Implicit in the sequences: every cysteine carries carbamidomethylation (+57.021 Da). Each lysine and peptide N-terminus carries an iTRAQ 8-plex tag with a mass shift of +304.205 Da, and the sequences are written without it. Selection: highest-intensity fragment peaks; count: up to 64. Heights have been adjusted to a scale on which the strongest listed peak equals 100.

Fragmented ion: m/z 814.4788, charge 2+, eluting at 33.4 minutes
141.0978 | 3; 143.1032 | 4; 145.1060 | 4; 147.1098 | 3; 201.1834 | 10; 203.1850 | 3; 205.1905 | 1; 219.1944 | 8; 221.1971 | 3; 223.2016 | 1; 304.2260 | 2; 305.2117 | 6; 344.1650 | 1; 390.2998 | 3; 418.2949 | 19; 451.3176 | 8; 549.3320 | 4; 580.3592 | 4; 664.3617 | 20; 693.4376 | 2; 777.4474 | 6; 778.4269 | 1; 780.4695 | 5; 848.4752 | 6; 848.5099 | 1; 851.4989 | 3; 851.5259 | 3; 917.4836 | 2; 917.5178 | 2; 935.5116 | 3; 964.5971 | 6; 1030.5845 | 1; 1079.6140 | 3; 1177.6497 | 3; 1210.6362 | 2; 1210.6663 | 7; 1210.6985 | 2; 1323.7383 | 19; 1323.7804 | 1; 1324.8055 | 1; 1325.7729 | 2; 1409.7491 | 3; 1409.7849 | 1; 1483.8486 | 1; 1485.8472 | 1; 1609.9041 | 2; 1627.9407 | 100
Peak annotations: 305.21: intact tag | 390.30: a_1+ | 418.29: b_1+ | 451.32: y_1+ | 549.33: b_2+ | 580.36: y_2+ | 664.36: b_3+ | 693.44: y_3+ | 777.45: b_4+ | 780.47: y_4+ | 848.48: b_5+ | 851.53: y_5+ | 917.52: b_6-H2O+ | 935.51: b_6+ | 964.60: y_6+ | 1030.58: b_7-H2O+ | 1079.61: y_7+ | 1177.65: b_8+ | 1210.67: y_8+ | 1627.94: parent+
Likeliest peptide: IMDIASLEK, probability 0.99
Monoisotopic mass: 1626.9476 Da
Error: -2.8 ppm
Backbone bonds with an ion: 8 of 8
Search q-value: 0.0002
Measured neutral mass: 1626.943 Da
Residues the ladder does not order: none

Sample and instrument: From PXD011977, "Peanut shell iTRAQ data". The sample is from Arachis hypogaea. Sample details: run type: fraction series; material: shell; extract: high-pH reversed-phase peptide fraction; itraq channels: mixed treatment conditions. enzyme=trypsin. Instrument of acquisition: TripleTOF 5600.